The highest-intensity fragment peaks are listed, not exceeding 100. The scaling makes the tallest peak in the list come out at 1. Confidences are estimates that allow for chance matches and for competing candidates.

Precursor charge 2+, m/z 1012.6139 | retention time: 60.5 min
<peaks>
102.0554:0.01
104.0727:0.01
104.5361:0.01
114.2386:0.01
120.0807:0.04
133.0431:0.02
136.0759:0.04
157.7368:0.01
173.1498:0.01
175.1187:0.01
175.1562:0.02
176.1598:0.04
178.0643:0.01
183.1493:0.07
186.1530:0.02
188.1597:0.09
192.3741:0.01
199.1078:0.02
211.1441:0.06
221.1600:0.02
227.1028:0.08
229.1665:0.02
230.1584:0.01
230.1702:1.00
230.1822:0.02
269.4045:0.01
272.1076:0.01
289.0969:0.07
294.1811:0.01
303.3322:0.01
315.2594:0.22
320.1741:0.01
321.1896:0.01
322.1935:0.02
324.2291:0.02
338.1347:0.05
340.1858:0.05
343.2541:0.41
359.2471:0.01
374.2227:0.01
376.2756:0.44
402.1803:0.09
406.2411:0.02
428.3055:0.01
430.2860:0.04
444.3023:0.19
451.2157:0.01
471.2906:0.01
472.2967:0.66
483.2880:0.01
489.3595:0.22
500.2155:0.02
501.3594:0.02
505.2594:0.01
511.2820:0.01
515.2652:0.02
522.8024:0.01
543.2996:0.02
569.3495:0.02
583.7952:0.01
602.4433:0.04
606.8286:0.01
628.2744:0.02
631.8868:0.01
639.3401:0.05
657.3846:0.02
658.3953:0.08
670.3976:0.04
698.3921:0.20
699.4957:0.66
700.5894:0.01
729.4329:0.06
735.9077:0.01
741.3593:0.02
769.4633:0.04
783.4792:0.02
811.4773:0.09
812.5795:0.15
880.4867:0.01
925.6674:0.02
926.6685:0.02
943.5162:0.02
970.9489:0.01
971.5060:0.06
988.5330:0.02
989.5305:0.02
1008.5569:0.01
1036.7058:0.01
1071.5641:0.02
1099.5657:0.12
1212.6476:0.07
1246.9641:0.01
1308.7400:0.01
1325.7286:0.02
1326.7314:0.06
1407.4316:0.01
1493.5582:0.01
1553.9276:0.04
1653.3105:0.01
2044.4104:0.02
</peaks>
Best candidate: (+229.16)-LEPELC(+57.02)QILPLLK(+229.16)
How sure: secure, 99%
Calculated monoisotopic mass: 2023.2157 Da | Mass error: -1.2 ppm | Bonds covered: 12 of 12 | Organism: Mus musculus | Observed mass: 2023.213 Da
Ions assigned:
mz,ion
102.0554,E immonium
133.0431,C(cam) immonium
183.1493,int LP-CO
199.1078,int EP-CO
211.1441,int LP
227.1028,int EP
230.1702,cleaved tag
289.0969,int C(+57.02)Q
315.2594,a1
324.2291,int ILP
340.1858,int PEL
343.2541,b1
359.2471,y1-NH3
376.2756,y1
402.1803,int LC(+57.02)Q
444.3023,a2
472.2967,b2
489.3595,y2
500.2155,int PELC(+57.02)
515.2652,int LC(+57.02)QI
569.3495,b3
602.4433,y3
628.2744,int PELC(+57.02)Q
670.3976,a4
698.3921,b4
699.4957,y4
741.3593,int PELC(+57.02)QI
783.4792,a5
811.4773,b5
812.5795,y5
925.6674,y6
926.6685,y6 13C
943.5162,a6
971.5060,b6
1036.7058,y7-NH3
1071.5641,a7
1099.5657,b7
1212.6476,b8
1325.7286,b9

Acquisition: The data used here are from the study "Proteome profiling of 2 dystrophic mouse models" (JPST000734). Biological source: Mus musculus. Sample details: strain: C57BL/6 background; material: tibialis anterior muscle; health: mixed: healthy and Duchenne muscular dystrophy models; multiplexed genotypes: wild type, mdx, mdx52 (3 mice each); fraction: IEF fraction 50. Cleavage enzyme: trypsin. Fragment spectra were generated by HCD and measured on Q Exactive.